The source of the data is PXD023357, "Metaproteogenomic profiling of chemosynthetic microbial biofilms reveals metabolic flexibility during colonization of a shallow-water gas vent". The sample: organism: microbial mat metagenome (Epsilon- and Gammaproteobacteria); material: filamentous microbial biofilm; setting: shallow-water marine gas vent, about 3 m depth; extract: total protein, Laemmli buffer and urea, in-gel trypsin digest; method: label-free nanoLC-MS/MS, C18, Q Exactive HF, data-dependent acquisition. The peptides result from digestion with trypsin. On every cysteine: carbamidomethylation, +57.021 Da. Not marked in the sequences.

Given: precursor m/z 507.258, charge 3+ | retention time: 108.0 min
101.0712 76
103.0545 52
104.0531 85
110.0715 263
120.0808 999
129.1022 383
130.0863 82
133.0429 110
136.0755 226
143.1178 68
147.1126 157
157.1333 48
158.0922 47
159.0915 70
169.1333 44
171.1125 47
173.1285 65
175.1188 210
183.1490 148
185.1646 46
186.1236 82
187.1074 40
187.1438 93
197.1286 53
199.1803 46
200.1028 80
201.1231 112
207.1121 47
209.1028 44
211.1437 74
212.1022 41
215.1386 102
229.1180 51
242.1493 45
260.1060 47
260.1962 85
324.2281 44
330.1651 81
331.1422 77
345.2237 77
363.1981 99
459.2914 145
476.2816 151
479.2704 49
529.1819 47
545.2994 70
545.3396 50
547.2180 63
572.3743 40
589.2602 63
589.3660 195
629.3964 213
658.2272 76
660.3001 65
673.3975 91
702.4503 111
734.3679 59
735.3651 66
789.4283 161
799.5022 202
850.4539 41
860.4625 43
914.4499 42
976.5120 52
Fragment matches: no ion series assigned
What it could be: no peptide assigned
Observed mass: 1518.752 Da